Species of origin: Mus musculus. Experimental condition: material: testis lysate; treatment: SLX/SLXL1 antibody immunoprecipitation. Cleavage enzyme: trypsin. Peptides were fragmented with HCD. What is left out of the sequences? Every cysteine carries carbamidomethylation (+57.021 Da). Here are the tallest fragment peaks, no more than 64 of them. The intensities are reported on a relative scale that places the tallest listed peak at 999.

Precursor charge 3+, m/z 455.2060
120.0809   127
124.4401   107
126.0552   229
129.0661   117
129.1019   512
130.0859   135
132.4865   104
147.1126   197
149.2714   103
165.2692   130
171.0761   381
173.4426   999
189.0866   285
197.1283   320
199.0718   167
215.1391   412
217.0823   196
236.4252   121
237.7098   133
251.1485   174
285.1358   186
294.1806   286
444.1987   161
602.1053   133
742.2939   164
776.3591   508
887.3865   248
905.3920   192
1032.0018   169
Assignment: ESEIESEEHFK, probability 99%
Modifications: none | Theoretical neutral mass: 1362.5939 Da | Precursor mass error: +1.6 ppm | Source protein: Coiled-coil domain-containing protein 39 (Ccdc39, Q9D5Y1) | Position in protein: 77-87 | Protein's organism: Mus musculus | Neutral mass: 1362.596 Da
Annotation: y1 at 147.1126, y2 at 294.1806, y6 at 776.3591, y7 at 905.3920, b2 at 217.0823, y1-18 at 129.1019, y1-17 at 130.0859, y7-18 at 887.3865, y7-18^2 at 444.1987, b2-18 at 199.0718, a2 at 189.0866, imm(F) at 120.0809